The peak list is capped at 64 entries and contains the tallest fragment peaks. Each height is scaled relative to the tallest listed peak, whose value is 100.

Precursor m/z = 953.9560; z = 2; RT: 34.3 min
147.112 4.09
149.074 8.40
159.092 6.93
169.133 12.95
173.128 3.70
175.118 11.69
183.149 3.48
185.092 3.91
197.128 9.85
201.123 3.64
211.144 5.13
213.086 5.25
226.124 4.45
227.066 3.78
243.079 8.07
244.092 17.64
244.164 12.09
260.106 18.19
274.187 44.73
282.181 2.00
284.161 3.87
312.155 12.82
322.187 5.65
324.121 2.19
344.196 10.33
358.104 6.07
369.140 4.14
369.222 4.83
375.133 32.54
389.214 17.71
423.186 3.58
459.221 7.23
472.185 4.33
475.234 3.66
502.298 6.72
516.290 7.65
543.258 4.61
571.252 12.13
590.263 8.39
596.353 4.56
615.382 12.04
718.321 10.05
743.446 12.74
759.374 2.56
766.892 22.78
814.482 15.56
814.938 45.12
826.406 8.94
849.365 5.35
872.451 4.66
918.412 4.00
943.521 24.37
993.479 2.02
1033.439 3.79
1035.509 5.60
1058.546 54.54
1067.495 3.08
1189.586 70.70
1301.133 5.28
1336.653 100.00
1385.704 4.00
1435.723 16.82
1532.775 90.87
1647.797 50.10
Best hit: MQDPVFMDEAQLIDVR
Probability: 0.99
Elemental formula: C82H131N21O27S2; Precursor error: +0.5 ppm; Matched intensity: 80%; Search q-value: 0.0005; Precursor neutral mass: 1905.897 Da
What each peak is:
- 175.118: y1
- 274.187: y2
- 389.214: y3
- 502.298: y4
- 615.382: y5
- 743.446: y6
- 814.482: y7
- 943.521: y8
- 1058.546: y9
- 1189.586: y10
- 1336.653: y11
- 1435.723: y12
- 1532.775: y13
- 766.892: y13++
- 1647.797: y14
- 260.106: b2
- 375.133: b3
- 472.185: b4
- 571.252: b5
- 718.321: b6
- 849.365: b7
- 243.079: b2-NH3
- 358.104: b3-NH3
- 543.258: a5
- 169.133: PV-CO internal
- 185.092: DP-CO internal
- 197.128: PV internal
- 213.086: DP internal
- 244.092: QD internal
- 312.155: DPV internal
- 344.196: PVF internal
- 459.221: DPVF internal
- 475.234: PVFM internal
- 590.263: PVFMD internal

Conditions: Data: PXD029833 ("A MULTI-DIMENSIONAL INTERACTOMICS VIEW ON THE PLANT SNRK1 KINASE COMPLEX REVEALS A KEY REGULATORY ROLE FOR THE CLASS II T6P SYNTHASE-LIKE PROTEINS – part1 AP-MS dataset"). Sample: Arabidopsis thaliana. Digest: trypsin.